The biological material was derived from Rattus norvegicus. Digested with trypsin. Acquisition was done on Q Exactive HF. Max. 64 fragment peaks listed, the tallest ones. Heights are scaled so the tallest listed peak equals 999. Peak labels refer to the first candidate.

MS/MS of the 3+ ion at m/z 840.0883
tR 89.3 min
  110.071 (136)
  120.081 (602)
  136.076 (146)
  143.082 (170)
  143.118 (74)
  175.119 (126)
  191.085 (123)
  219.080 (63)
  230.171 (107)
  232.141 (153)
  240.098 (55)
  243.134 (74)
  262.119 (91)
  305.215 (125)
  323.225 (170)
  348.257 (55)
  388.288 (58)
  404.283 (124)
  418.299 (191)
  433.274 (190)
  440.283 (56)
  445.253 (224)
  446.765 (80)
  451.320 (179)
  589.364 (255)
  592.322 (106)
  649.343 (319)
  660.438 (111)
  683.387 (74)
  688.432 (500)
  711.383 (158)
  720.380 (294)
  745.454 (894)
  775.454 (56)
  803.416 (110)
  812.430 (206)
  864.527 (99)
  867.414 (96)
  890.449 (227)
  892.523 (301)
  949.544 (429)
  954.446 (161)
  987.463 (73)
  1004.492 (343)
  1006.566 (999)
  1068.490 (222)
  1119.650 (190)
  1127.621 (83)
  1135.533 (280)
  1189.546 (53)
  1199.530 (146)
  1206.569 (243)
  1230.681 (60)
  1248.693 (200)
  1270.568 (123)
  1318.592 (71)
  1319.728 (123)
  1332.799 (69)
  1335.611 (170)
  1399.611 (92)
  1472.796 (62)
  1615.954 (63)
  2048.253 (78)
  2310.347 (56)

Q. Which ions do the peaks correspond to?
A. immonium F at 120.081 | y1 at 175.119 | int M(+15.99)A-CO at 191.085 | int M(+15.99)A at 219.080 | y2 at 232.141 | int LE at 243.134 | int GFG at 262.119 | whole tag at 305.215 | b1 at 418.299 | y5 at 445.253 | b4 at 589.364 | y6 at 592.322 | y7 at 649.343 | a5 at 660.438 | b5 at 688.432 | y8 at 720.380 | b6 at 745.454 | y9-CH4SO at 803.416 | a7 at 864.527 | y9 at 867.414 | y10-CH4SO at 890.449 | b7 at 892.523 | b8 at 949.544 | y10 at 954.446 | y11-CH4SO at 1004.492 | b9 at 1006.566 | y11 at 1068.490 | b10 at 1119.650 | y12-CH4SO at 1135.533 | y12 at 1199.530 | y13-CH4SO at 1206.569 | b11-H2O at 1230.681 | b11 at 1248.693 | y13 at 1270.568 | b12 at 1319.728 | y14-CH4SO at 1335.611 | y14 at 1399.611

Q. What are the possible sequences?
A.
#1 (+304.21)-IGGGVGFGGLEAMNSM(+15.99)AGFGGVGR, 0.99

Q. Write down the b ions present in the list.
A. b1, b4, b5, b6, b7, b8, b9, b10, b11 and b12.

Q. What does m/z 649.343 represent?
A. m/z 649.343 is identified as y7, representing the last 7 residues (GFGGVGR), charge 1+.